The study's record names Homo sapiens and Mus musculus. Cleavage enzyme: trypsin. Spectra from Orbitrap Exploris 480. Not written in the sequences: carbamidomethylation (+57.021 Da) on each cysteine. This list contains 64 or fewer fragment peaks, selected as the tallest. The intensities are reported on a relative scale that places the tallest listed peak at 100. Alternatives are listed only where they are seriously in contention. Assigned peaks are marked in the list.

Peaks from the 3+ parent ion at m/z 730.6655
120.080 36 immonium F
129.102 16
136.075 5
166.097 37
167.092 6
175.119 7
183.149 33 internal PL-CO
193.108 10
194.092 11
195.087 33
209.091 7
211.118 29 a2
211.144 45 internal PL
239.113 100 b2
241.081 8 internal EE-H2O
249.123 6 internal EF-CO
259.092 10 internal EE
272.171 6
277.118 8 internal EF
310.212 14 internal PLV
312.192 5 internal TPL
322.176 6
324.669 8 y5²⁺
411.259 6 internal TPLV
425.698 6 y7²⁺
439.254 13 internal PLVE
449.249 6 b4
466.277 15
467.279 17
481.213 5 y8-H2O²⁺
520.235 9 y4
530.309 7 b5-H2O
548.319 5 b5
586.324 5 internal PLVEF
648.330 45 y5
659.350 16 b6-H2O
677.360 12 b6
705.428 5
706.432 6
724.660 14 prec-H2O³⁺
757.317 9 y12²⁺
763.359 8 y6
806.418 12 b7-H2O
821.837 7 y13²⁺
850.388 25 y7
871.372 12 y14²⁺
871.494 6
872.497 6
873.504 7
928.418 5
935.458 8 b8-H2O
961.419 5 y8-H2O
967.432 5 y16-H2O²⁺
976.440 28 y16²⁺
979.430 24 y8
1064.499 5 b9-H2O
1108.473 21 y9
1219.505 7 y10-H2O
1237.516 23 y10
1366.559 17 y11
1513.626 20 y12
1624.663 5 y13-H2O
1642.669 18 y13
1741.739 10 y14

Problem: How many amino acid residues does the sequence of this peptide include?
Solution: Residue count: 18.

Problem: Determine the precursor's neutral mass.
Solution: A neutral mass of 2188.975 Da follows from (m/z − 1.00728) × 3.

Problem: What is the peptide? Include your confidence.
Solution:
1. HTPLVEFEEEESDKRESE, probability 99%

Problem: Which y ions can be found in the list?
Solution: y4, y5, y6, y7, y8, y9, y10, y11, y12, y13, y14 and y16.

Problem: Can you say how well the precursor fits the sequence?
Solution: The m/z calculates to 730.6660, so the error is -0.6 ppm.

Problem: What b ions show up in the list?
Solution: b2, b4, b5 and b6.

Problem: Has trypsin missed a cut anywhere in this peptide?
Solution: Missed after K14 and R15; count 2.